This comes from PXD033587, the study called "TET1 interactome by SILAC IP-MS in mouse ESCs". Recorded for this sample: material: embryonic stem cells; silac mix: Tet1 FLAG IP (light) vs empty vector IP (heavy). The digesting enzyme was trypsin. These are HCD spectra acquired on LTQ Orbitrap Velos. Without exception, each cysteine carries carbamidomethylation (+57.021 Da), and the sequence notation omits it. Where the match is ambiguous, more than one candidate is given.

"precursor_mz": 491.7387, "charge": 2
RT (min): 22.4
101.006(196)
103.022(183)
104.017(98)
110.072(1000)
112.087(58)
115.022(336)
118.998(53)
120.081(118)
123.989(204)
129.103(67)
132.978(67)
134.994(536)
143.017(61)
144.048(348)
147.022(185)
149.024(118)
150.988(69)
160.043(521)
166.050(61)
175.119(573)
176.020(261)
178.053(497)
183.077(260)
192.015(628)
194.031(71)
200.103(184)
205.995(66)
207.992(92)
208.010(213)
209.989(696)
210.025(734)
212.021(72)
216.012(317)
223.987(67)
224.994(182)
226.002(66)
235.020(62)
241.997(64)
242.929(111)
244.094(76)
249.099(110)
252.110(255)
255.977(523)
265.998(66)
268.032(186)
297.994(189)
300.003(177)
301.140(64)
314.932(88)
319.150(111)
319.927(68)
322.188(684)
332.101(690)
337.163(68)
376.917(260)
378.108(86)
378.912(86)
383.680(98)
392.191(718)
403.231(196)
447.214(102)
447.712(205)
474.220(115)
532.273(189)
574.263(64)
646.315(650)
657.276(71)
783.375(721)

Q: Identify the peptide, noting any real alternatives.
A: AQHNEVER (0.99)

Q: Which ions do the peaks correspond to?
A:
- 175.119: y1
- 403.231: y3
- 532.273: y4
- 646.315: y5
- 783.375: y6
- 392.191: y6^2
- 200.103: b2
- 337.163: b3
- 383.680: y6-17^2
- 447.214: y7-18^2
- 447.712: y7-17^2
- 183.077: b2-17
- 319.150: b3-18
- 110.072: immonium H
- 112.087: immonium R-17

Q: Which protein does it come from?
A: Upstream stimulatory factor 1 (Usf1, Q61069), residues 202 to 209; the same sequence is also encoded elsewhere (other genes: 1).

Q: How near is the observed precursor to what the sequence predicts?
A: Computed m/z 491.7387, giving 0.0 ppm error.

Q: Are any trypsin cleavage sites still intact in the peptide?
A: Missed cleavages: none.

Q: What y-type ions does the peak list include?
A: y1, y3, y4, y5 and y6.